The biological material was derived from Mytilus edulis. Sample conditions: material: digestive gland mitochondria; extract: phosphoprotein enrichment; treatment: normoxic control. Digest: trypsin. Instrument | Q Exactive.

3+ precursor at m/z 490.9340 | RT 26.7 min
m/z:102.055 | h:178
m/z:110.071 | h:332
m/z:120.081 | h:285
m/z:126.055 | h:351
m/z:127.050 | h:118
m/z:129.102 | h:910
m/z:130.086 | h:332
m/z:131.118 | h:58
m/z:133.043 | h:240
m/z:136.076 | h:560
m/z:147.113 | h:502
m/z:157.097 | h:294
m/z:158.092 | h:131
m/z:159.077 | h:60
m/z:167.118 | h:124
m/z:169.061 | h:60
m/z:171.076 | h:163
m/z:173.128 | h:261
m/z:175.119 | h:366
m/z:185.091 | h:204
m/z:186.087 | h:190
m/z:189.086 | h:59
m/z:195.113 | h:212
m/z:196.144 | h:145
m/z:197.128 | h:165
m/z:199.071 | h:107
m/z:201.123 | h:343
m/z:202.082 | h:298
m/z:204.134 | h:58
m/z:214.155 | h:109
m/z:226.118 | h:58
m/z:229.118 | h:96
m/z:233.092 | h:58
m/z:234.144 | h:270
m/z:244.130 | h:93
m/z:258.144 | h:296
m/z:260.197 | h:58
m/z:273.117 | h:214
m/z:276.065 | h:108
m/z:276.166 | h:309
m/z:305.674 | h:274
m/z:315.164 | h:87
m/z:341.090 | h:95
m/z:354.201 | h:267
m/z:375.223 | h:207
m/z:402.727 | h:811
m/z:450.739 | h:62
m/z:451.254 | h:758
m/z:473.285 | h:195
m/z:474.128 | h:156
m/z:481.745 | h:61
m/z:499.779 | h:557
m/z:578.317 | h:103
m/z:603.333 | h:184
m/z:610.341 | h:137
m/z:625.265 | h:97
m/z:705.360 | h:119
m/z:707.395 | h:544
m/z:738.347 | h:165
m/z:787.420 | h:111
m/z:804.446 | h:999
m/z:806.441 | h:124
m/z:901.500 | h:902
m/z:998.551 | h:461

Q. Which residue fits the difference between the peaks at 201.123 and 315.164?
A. The separation is 114.041, consistent with asparagine (N) at residue mass 114.043.

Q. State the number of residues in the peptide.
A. 14 residues long.

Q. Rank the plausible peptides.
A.
1) ISNASPPPPHAINR (confidence 99%)

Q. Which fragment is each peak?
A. 110.071: immonium H | 157.097: internal-SP-CO | 158.092: y1-NH3 | 159.077: internal-AS | 167.118: internal-PP-CO | 173.128: a2 | 175.119: y1 | 185.091: internal-SP | 186.087: internal-NA | 195.113: internal-PP | 201.123: b2 | 202.082: internal-SN | 273.117: internal-SNA | 305.674: y5++ | 315.164: b3 | 354.201: y6++ | 402.727: y7++ | 451.254: y8++ | 473.285: y4 | 499.779: y9++ | 610.341: y5 | 707.395: y6 | 787.420: y7-NH3 | 804.446: y7 | 901.500: y8 | 998.551: y9

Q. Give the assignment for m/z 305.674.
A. The peak at m/z 305.674 comes from y5++, that is, the last 5 residues (HAINR), charge 2+.

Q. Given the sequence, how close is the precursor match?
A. Calculated m/z: 490.9319; error: +4.3 ppm.

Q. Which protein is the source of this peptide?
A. SLC23A1 (MEDL_3511, A0A8S3PYL8), residues 91 to 104.

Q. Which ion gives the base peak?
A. Peak m/z 804.446 -> y7: the last 7 residues (PPHAINR), charge 1+.